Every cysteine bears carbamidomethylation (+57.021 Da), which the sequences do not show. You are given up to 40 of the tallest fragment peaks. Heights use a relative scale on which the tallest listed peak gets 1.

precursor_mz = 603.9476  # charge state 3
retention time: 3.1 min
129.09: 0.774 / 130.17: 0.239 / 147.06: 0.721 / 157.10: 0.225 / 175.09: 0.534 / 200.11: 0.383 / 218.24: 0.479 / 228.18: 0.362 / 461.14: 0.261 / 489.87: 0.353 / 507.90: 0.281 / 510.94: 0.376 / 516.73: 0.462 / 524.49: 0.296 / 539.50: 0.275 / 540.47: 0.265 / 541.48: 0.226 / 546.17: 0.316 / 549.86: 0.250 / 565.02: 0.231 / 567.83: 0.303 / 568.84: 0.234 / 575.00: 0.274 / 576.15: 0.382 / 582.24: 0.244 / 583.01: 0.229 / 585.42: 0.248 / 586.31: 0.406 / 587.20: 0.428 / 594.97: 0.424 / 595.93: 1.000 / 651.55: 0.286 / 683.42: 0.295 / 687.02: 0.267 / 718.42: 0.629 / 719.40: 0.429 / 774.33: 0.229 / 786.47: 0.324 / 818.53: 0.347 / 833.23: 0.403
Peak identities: 147.06 -> y1 +K, 218.24 -> y2 +A, 461.14 -> y4 +NE, 576.15 -> y5 +D, 718.42 -> y7 +AA, 833.23 -> y8 +D, 683.42 -> y12++, 818.53 -> y15++ +AQA, 575.00 -> y16+++ +S, 175.09 -> b2 +SS, 582.24 -> b11++, 129.09 -> y1-H2O, 200.11 -> y2-H2O, 157.10 -> b2-H2O, 546.17 -> y10++ or y15+++
Best candidate: SSAQAKM(+15.99)EKDAADNEAK, 99%
Modifications: oxidation on M7; Molecular formula: C71H120N22O31S; Explained intensity: 43%; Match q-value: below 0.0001; Protein: FKBP-type peptidyl-prolyl cis-trans isomerase FkpA (fkpA, P65765); Species: Escherichia coli; Neutral mass: 1808.821 Da; Stretches of unproven order: A3-A5, K6-K9, N14-E15

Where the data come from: The sample originates from Escherichia coli. Clinical Escherichia coli and Klebsiella pneumoniae isolates were profiled by whole genome sequencing, broth microdilution susceptibility testing and shotgun proteomics to see which antimicrobial resistance proteins can be detected by LC-MS/MS and explain resistance to beta-lactams, aminoglycosides and fluoroquinolones. Protein abundances, including porins, were compared between resistant and susceptible isolates. Sample details: material: cell pellet; medium: Mueller-Hinton II broth; time: overnight culture. Peptides were generated by digestion with trypsin. MS instrument: Orbitrap Fusion Lumos | fragmentation: HCD. Fragment masses are of low resolution, good to about 0.5 m/z.